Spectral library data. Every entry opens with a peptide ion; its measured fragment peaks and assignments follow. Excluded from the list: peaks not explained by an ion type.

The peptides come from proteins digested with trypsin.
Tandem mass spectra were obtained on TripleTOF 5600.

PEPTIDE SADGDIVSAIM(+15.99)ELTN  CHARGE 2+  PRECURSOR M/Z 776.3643
133.061  25 y1
234.108  67 y2
277.085  20 internal M(+15.99)E
288.083  28 internal DGD
390.168  36 internal IM(+15.99)E
428.140  39 b5-H2O
446.150  40 b5
491.214  16 internal M(+15.99)ELT
531.243  18 a6
541.226  44 b6-H2O
559.237  58 b6
623.266  50 y5
630.312  19 a7
640.293  37 b7-H2O
658.303  88 b7
736.356  37 y6
745.335  22 b8
767.358  22 p-H2O^2
798.365  20 b9-H2O
807.391  22 y7
816.372  32 b9
876.409  20 y8-H2O
894.423  100 y8
911.447  18 b10-H2O
929.456  36 b10
975.477  15 y9-H2O
993.490  39 y9
1076.496  17 b11
1205.534  47 b12
1300.605  19 b13-H2O
1318.621  79 b13
1419.665  30 b14
Estimated confidence: high, 99%